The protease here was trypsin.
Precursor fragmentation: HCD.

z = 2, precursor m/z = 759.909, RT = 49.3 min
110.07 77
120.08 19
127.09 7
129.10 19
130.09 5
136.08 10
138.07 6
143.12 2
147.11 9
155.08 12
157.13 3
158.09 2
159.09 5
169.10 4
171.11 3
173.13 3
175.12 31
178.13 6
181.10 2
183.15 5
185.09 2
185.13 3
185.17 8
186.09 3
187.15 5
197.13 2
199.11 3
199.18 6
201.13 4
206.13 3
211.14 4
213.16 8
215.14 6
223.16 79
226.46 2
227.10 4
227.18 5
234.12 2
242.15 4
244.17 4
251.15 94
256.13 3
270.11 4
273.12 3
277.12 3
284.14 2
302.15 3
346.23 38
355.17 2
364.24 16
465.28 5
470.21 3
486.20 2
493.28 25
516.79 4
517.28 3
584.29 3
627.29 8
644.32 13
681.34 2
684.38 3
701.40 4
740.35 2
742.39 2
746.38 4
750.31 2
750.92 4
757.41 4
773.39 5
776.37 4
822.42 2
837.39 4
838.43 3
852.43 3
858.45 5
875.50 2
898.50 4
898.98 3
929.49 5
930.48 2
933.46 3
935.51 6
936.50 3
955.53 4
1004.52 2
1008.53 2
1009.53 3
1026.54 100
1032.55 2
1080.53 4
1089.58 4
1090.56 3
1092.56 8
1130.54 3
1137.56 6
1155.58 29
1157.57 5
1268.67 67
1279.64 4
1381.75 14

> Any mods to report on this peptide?
Nope.

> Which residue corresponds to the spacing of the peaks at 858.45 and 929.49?
That is a gap of 71.04, so it matches alanine (A) (residue mass 71.04).

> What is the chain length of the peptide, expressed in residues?
Number of residues: 13.

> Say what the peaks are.
imm. H 110.07 | y1-NH3 158.09 | imm. W 159.09 | int(PA) 169.10 | y1 175.12 | int(LP-CO) 183.15 | int(TL-CO) 187.15 | int(TL-H2O) 197.13 | int(EP-CO) 199.11 | int(LL-CO) 199.18 | int(LP) 211.14 | int(TL) 215.14 | a2 223.16 | int(EP) 227.10 | int(LL) 227.18 | b2 251.15 | b3-H2O 346.23 | b3 364.24 | a4 465.28 | int(PWAD) 470.21 | b4 493.28 | y5-NH3 627.29 | y5 644.32 | y6 757.41 | y7 858.45 | b8 875.50 | y8 929.49 | y9-H2O 1008.53 | y9 1026.54 | y10-H2O 1137.56 | y10 1155.58 | y11 1268.67 | y12 1381.75

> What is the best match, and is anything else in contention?
HLLEPATLPWADR
Posterior probability: 0.99
Not ruled out: none close

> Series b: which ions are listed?
b2, b3, b4 and b8.

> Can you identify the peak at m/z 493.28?
The ion at m/z 493.28 is b4, corresponding to the first 4 residues (HLLE), charge 1+.

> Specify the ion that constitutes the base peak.
The signal at m/z 1026.54 is annotated y9: the last 9 residues (PATLPWADR), charge 1+.

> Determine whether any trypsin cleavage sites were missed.
Missed sites: 0.